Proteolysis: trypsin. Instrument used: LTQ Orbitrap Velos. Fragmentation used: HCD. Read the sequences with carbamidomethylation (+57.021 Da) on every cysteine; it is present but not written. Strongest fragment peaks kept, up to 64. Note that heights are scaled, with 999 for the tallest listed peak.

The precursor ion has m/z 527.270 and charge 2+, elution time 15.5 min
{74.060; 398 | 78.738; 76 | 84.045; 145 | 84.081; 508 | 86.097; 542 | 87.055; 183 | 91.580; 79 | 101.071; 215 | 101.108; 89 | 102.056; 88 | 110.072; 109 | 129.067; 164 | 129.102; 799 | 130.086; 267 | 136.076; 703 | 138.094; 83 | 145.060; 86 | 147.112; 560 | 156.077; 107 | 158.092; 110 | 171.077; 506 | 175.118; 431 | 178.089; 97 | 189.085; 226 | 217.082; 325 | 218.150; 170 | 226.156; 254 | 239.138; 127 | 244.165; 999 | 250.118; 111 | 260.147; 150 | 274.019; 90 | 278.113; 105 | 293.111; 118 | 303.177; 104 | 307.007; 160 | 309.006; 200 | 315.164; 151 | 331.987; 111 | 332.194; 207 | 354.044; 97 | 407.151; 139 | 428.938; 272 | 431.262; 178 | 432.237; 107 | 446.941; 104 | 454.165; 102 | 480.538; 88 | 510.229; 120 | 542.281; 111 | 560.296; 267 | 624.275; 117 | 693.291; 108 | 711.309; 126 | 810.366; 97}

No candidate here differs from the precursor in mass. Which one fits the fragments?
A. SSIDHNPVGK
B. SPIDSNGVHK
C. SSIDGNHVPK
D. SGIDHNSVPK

D
Matched fragment ions of the b and y series: 1 for A, 1 for B, 4 for C and 7 for D.

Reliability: 99%
Fragment ions:
147.112	y1 +K
244.165	y2 +P
145.060	b2 +SG
510.229	b5 +IDH
624.275	b6 +N
711.309	b7 +S
810.366	b8 +V
129.102	y1-H2O
130.086	y1-NH3
226.156	y2-H2O
693.291	b7-H2O
454.165	internal-DHNS
84.081	immonium K-NH3
86.097	immonium L/I
87.055	immonium N
101.108	immonium K
110.072	immonium H